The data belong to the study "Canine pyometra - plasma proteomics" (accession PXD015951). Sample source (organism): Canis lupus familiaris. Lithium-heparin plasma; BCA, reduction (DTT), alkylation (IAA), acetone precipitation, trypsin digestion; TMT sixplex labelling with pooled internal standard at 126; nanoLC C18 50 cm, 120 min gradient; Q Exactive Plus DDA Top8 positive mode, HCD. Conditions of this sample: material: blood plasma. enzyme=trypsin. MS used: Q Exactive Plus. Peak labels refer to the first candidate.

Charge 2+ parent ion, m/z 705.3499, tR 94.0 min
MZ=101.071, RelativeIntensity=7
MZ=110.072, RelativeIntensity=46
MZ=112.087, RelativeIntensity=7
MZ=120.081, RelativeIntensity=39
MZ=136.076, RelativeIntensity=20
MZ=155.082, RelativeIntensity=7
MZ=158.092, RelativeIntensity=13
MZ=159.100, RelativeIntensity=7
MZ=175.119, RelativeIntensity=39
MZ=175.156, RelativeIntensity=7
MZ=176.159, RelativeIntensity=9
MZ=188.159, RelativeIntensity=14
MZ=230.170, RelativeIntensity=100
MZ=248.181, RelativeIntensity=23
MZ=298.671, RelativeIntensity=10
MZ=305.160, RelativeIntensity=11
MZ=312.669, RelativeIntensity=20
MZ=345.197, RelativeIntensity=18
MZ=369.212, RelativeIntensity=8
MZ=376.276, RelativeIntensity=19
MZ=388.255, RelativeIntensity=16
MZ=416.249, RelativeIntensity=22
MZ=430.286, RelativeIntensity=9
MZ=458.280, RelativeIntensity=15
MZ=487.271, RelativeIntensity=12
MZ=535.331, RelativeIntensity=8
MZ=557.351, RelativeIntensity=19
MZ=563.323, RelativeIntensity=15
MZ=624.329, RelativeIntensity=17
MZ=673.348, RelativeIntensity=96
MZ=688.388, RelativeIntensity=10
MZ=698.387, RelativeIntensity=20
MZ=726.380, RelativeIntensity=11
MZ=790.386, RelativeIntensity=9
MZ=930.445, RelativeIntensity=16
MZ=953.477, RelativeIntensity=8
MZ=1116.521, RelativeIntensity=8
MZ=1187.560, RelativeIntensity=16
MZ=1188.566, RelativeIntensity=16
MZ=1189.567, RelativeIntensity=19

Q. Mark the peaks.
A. 175.119 [y1], 416.249 [b1], 563.323 [b2], 726.380 [b3], 930.445 [b5], 158.092 [y1-NH3], 305.160 [y2-NH3], 953.477 [b6-CH4SO], 388.255 [a1], 698.387 [a3], 673.348 [precursor-CH4SO^2+], 112.087 [immonium R-NH3], 120.081 [immonium F], 136.076 [immonium Y], 230.170 [tag ion]

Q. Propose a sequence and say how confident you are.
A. (+229.16)-WFYM(+15.99)GSAFR
Certainty: confident, 99%

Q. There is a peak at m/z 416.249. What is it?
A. That's b1 at m/z 416.249, in other words the first residue (W), charge 1+.

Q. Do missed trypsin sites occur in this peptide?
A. Count: 0.

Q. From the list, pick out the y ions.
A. y1.